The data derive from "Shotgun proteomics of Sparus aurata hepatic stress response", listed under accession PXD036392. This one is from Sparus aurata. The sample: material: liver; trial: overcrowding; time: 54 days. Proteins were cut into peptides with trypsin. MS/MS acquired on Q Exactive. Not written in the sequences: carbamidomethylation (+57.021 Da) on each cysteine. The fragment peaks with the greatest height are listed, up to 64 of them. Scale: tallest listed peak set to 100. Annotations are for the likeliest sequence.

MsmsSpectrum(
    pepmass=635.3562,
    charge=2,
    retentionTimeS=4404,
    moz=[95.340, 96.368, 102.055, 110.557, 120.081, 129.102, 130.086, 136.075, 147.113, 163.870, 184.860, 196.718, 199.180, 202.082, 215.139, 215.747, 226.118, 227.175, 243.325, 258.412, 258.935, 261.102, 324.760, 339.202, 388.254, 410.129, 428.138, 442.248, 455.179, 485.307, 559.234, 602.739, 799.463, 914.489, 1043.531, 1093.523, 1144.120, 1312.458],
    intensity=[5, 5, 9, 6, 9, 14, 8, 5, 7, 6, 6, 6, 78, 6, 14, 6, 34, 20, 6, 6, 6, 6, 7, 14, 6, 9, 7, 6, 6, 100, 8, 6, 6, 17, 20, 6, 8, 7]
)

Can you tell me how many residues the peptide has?
A total of 11 residues.

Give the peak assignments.
102.055 → Imm-E
129.102 → y1-H2O
130.086 → y1-NH3
147.113 → y1
199.180 → a2
202.082 → int. NS
226.118 → int. PQ
227.175 → b2
339.202 → int. LPQ
388.254 → y3
485.307 → y4
799.463 → y7
914.489 → y8
1043.531 → y9

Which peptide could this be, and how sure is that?
ILEDNSLPQIK - 99%

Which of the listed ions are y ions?
y1, y3, y4, y7, y8 and y9.

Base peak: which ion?
Assignment for m/z 485.307: y4, i.e. the last 4 residues (PQIK), charge 1+.

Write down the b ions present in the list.
b2.